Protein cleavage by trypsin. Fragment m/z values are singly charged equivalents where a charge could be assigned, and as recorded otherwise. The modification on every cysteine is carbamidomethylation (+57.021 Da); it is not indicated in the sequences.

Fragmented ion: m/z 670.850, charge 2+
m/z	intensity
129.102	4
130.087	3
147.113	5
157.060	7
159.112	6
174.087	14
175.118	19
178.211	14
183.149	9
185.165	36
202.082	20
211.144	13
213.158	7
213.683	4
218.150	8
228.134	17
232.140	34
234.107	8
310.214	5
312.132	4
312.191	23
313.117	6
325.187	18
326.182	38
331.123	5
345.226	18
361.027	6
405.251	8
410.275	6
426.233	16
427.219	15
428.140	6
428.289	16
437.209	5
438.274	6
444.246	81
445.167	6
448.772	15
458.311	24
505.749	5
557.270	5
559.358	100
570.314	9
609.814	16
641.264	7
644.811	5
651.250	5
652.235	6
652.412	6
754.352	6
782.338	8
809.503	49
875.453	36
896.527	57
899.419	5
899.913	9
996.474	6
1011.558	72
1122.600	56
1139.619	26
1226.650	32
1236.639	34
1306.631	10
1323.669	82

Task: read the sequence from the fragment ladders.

The precursor ion (m/z 670.850, charge 2+) has a neutral mass of 1339.685 Da.

y ions, from the C-terminus, starting at water plus a proton (19.018):
y1 175.118: +156.100 = R
y2 232.140: +57.022 = G
y3 345.226: +113.086 = L/I
y4 458.311: +113.085 = L/I
y5 559.358: +101.047 = T
y7 809.503: +250.145 = a gap that fits H + L/I (order open)
y8 896.527: +87.024 = S
y9 1011.558: +115.031 = D
y10 1139.619: +128.061 = Q
y11 1226.650: +87.031 = S
Mass difference, last y ion to MH+: 114.04 = N

From a start of one proton (1.007), the b ions read from the N-terminal end:
b2 202.082: +201.075 = a gap that fits N + S (order open)
b4 445.167: +243.085 = a gap that fits D + Q, or E + N, or G + W (order open)
b ion 782.338: +337.171 = an open gap
b ion 996.474: +214.136 = a gap that fits L/I + T (order open)
Last b ion to MH+ minus water: 326.21 = an open gap

These singly charged ions give only part of the sequence: NSQDS[250.145]TLLGR. L = Leu or Ile.

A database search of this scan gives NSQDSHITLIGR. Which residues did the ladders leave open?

Gap 250.145 -> HI (250.143)
Peptide mass: 1339.684 Da (calculated).

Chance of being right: 99%
Labelled peaks:
175.118,y1
232.140,y2
345.226,y3
458.311,y4
559.358,y5
809.503,y7
405.251,y7²⁺
896.527,y8
448.772,y8²⁺
1011.558,y9
1139.619,y10
570.314,y10²⁺
1226.650,y11
202.082,b2
445.167,b4
782.338,b7
996.474,b9
1122.600,y10-NH3
312.132,b3-H2O
313.117,b3-NH3
428.140,b4-NH3
651.250,b6-H2O
652.235,b6-NH3
174.087,a2
754.352,a7
331.123,SQD internal